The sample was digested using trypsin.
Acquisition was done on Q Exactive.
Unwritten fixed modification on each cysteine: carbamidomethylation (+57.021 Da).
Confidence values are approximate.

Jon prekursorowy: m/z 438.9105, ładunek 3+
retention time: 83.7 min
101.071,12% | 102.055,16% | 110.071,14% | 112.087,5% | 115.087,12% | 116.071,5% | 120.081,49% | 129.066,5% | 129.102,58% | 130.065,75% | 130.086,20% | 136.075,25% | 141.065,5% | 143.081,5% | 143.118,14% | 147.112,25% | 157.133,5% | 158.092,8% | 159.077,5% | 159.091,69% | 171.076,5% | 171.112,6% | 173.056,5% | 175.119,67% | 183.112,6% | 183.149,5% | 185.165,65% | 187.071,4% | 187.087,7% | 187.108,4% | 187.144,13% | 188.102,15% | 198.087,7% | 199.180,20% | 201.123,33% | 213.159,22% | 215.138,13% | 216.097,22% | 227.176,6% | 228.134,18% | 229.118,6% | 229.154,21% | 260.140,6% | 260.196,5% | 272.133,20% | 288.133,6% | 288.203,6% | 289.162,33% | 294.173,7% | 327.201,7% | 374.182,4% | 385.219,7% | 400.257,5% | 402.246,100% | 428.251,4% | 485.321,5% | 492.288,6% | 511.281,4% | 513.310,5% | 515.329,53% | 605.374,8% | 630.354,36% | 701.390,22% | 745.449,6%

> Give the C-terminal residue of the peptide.
Arginine (R).

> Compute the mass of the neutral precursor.
1313.710 Da [(m/z − 1.00728) × 3].

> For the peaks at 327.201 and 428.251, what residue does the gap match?
The spacing of 101.050 matches threonine (T), whose residue mass is 101.048.

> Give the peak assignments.
y1+ at 175.119, y2+ at 289.162, y3+ at 402.246, y4+ at 515.329, y5+ at 630.354, y6+ at 701.390, b2+ at 213.159, b3+ at 327.201, b4+ at 428.251, y1-NH3+ at 158.092, y2-NH3+ at 272.133, y3-NH3+ at 385.219, a2+ at 185.165, a4+ at 400.257, int AD-CO at 159.077, int AD at 187.071, int NT-CO at 188.102, int NT-H2O at 198.087, int IL-CO at 199.180, int DI-CO at 201.123, int NT at 216.097, int IL at 227.176, int IN at 228.134, int DI at 229.118, int TW-CO at 260.140, int TW at 288.133, immonium R-NH3 at 112.087, immonium W at 159.091

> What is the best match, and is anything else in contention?
VINTWADILNR 0.99